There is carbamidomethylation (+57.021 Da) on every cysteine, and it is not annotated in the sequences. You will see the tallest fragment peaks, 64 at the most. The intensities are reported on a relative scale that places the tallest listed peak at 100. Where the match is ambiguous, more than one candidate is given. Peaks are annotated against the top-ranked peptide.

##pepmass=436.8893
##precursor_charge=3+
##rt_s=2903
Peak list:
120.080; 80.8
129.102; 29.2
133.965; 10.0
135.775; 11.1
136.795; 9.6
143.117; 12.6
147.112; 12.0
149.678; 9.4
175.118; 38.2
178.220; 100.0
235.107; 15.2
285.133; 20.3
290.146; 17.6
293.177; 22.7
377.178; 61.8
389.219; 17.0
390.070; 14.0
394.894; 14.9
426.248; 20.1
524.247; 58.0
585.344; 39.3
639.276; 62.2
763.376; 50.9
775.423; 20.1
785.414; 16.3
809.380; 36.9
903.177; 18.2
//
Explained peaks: 175.12 -> y1 +R | 290.15 -> y2 +D | 377.18 -> y3 +S | 524.25 -> y4 +F | 639.28 -> y5 +D | 809.38 -> y7 +GL | 785.41 -> b7 | 129.10 -> a2 | 235.11 -> FS internal | 120.08 -> F immonium
Possible identities:
1. VGTK[GG]GLDFSDR - confident
Mods: a diglycine remnant of ubiquitin on K4 | Calculated mass: 1307.6470 Da | Mass error: -0.7 ppm | Explained intensity: 51% | Backbone bonds with an ion: 6 of 10 | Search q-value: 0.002 | From protein: Dynactin subunit 2 (DCTN2, Q13561) | Neutral mass: 1307.646 Da | Order not shown by the fragments: V1-K4, G5-L6

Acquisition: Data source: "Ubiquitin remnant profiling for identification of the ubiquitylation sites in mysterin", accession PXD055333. Species: Homo sapiens. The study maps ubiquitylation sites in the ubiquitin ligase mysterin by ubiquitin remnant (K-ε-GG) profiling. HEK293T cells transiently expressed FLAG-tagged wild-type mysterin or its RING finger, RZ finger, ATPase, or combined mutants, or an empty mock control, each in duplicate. Recorded for this sample: strain: HEK293T; material: cells; genotype: mysterin RING finger and RZ finger mutant (H4014N/H4509A) overexpression; extract: K-ε-GG ubiquitin remnant peptide enrichment. Cleaved with trypsin. Spectra from Orbitrap Fusion Lumos, fragmentation method HCD.